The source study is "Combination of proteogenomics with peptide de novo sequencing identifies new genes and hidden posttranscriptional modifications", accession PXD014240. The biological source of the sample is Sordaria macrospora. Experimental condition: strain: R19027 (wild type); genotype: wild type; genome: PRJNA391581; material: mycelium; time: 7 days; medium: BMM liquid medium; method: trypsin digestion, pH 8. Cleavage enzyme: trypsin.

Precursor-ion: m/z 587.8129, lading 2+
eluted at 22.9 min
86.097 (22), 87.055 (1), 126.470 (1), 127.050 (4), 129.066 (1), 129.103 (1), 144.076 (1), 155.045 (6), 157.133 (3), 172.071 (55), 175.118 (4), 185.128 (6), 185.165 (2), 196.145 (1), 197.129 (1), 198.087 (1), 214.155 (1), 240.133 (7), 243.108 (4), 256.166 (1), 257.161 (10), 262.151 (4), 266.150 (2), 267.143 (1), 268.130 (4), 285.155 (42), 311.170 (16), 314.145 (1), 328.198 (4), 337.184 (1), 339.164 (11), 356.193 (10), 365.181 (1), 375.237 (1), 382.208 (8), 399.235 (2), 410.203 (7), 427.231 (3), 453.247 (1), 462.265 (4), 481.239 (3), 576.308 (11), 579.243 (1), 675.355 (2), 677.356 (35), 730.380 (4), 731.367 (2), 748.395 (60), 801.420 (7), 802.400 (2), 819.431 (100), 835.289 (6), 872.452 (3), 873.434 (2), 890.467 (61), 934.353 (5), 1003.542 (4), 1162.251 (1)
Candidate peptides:
  GNLAAATNSLSR (prob. 0.99)
Calculated monoisotopic mass: 1173.6102 Da
Precursor mass error: +0.9 ppm
Matched intensity: 86%
Cleavages seen: 10 of 11
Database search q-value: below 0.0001
Species: Sordaria macrospora
Order not fixed by the main ion series: G1-N2
Assigned peaks:
175.118: y1
262.151: y2
375.237: y3
462.265: y4
576.308: y5
677.356: y6
748.395: y7
819.431: y8
890.467: y9
172.071: b2
285.155: b3
356.193: b4
427.231: b5
730.380: y7-H2O
731.367: y7-NH3
801.420: y8-H2O
802.400: y8-NH3
872.452: y9-H2O
873.434: y9-NH3
155.045: b2-NH3
267.143: b3-H2O
268.130: b3-NH3
339.164: b4-NH3
410.203: b5-NH3
481.239: b6-NH3
144.076: a2
257.161: a3
328.198: a4
399.235: a5
157.133: int LA-CO
185.128: int LA
256.166: int LAA
86.097: imm L/I
87.055: imm N